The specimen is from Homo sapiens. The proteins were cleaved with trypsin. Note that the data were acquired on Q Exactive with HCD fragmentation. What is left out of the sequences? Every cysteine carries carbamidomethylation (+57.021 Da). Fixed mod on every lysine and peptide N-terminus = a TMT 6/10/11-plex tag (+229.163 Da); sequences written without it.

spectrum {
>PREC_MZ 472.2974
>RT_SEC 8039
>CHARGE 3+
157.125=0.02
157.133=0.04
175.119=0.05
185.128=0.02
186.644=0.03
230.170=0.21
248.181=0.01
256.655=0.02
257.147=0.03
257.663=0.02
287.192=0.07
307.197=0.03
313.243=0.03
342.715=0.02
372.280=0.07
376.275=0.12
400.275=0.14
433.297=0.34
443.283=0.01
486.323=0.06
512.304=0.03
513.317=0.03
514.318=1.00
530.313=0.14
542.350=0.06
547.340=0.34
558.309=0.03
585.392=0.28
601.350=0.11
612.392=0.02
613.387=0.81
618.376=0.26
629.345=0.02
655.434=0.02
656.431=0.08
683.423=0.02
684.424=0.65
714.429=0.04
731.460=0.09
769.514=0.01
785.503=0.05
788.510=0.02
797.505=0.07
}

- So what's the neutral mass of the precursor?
  1413.870 Da [(m/z − 1.00728) × 3].

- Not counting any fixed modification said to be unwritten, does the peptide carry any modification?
  Negative.

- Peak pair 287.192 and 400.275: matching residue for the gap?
  The distance between the peaks is 113.083, which fits the residue mass of leucine or isoleucine (L/I), 113.084.

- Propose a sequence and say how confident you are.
  * GINVALANGK (prob. 0.99)

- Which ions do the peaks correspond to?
  internal AL-CO = 157.133; internal AL = 185.128; cleaved tag = 230.170; b1 = 287.192; a2 = 372.280; y1 = 376.275; b2 = 400.275; y2 = 433.297; a3 = 486.323; b3 = 514.318; y3-NH3 = 530.313; y3 = 547.340; a4 = 585.392; y4-NH3 = 601.350; b4 = 613.387; y4 = 618.376; a5 = 656.431; b5 = 684.424; y5-NH3 = 714.429; y5 = 731.460; a6 = 769.514; b6 = 797.505

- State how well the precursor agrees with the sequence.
  Since the calculated m/z is 472.2976, the error works out to -0.4 ppm.